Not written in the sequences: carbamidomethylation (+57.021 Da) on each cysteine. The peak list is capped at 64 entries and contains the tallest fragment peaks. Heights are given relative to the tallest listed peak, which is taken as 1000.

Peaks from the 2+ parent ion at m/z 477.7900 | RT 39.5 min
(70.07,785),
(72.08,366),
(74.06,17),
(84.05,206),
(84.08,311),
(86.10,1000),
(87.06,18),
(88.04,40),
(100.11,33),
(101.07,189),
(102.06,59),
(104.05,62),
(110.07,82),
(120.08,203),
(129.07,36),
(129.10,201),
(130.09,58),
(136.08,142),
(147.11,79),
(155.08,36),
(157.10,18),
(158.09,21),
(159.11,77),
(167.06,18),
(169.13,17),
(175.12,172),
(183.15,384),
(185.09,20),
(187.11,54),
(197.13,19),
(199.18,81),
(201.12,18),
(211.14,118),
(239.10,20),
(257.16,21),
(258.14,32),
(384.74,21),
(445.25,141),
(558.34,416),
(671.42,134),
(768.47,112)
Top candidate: VSPILGNVR [99%]
PTMs: none; Formula: C42H75N13O12; Share of listed intensity explained: 66%; Cleavages seen: 5 of 8; Neutral mass: 953.565 Da; Order not shown by the fragments: V1-S2, G6-V8
Assignments:
(70.07,785) (Imm-P),
(72.08,366) (Imm-V),
(74.06,17) (n/a),
(84.05,206) (n/a),
(84.08,311) (n/a),
(86.10,1000) (Imm-L/I),
(87.06,18) (Imm-N),
(88.04,40) (n/a),
(100.11,33) (n/a),
(101.07,189) (n/a),
(102.06,59) (n/a),
(104.05,62) (n/a),
(110.07,82) (n/a),
(120.08,203) (n/a),
(129.07,36) (n/a),
(129.10,201) (n/a),
(130.09,58) (n/a),
(136.08,142) (n/a),
(147.11,79) (n/a),
(155.08,36) (n/a),
(157.10,18) (internal-SP-CO),
(158.09,21) (y1-NH3),
(159.11,77) (a2),
(167.06,18) (n/a),
(169.13,17) (n/a),
(175.12,172) (y1),
(183.15,384) (internal-PI-CO),
(185.09,20) (internal-SP),
(187.11,54) (b2),
(197.13,19) (n/a),
(199.18,81) (n/a),
(201.12,18) (n/a),
(211.14,118) (internal-PI),
(239.10,20) (n/a),
(257.16,21) (y2-NH3),
(258.14,32) (n/a),
(384.74,21) (y7++),
(445.25,141) (y4),
(558.34,416) (y5),
(671.42,134) (y6),
(768.47,112) (y7)

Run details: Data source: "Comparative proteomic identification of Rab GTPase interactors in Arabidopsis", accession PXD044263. Biological source: Arabidopsis thaliana. Proteins were digested with trypsin. Which instrument? Q Exactive.